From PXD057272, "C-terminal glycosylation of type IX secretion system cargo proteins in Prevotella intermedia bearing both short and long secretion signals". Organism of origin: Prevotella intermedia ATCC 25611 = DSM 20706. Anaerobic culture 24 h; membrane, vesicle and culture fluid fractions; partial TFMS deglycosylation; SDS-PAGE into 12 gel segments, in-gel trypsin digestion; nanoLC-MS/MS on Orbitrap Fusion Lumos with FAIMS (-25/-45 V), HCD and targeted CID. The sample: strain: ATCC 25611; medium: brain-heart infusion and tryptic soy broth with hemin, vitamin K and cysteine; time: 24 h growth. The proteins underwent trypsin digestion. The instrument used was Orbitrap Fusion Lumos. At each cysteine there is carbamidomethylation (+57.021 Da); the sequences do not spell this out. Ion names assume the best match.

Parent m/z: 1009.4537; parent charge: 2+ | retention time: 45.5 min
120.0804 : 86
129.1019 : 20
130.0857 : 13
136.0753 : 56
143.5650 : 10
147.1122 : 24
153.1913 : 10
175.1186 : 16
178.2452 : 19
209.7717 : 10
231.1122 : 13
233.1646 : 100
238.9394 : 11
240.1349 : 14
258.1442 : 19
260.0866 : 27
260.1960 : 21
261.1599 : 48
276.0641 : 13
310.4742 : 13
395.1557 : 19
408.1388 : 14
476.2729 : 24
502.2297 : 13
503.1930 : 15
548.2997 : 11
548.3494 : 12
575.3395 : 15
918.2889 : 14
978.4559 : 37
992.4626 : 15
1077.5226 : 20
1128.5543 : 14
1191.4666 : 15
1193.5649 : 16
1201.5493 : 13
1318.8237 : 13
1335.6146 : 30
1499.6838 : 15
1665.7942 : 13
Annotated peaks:
120.0804  imm F
129.1019  y1-18
130.0857  y1-17
136.0753  imm Y
147.1122  y1
233.1646  a2
240.1349  int LSG-18
258.1442  int LSG
260.0866  int SGD
260.1960  y2
261.1599  b2
276.0641  int CD
408.1388  int DYE
476.2729  y4
502.2297  b5-18
503.1930  int VCDQ
575.3395  y5
978.4559  y8
1077.5226  y9
1335.6146  y11
Sequence: FLSGDYEEVCDQVSELK, firm
Modifications: only the fixed ones | Molecular formula: C87H132N20O33S | Calculated mass: 2016.8986 Da | Precursor mass error: -2.9 ppm | Matched intensity: 69% | Measured neutral mass: 2016.893 Da | Order not shown by the fragments: F1-L2, S3-Y6, C10-Q12, S14-E15